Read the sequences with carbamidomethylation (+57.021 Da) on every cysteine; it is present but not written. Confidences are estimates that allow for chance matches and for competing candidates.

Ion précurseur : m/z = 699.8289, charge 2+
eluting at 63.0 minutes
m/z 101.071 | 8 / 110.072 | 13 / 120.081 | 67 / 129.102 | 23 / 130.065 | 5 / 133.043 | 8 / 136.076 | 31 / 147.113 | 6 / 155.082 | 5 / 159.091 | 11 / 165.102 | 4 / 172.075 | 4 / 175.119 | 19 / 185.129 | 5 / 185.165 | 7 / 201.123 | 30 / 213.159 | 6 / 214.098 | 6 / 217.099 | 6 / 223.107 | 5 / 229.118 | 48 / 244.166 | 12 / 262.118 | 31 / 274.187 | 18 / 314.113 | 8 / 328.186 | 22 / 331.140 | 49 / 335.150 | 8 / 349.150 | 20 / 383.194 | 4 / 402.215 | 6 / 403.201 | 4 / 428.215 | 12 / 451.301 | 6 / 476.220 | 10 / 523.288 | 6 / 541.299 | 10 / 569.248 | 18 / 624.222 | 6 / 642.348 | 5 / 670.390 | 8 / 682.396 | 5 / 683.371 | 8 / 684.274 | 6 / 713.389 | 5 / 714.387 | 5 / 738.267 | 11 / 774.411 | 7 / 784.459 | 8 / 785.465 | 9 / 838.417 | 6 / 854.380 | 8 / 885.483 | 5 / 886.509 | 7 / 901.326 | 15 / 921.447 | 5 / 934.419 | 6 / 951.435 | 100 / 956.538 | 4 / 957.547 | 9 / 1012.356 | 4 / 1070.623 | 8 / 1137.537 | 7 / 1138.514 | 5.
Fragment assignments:
ion	m/z
immonium F	120.081
immonium C(cam)	133.043
internal PG	155.082
y1	175.119
internal ID-CO	201.123
internal ID	229.118
b2	262.118
b3-H2O	331.140
b3	349.150
internal PGID	383.194
y8^2	476.220
y4	569.248
y5	684.274
y7	854.380
y8	951.435
y10	1137.537
Top hit: FNSVPGIDCSFR (99%)
Calculated mass: 1397.6398 Da; Error: +2.5 ppm; Backbone bonds with an ion: 7 of 11; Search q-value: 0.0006
Another precursor seems to contribute: KVSFELGCFQYNCECR [z=3] - y2 335.150, y4 624.222, y5 738.267, y6 901.326, b8 921.447

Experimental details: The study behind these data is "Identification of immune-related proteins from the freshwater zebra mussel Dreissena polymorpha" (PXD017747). The biological source of the sample is Dreissena polymorpha. The digest was prepared with trypsin. The mass spectrometer was Q Exactive HF.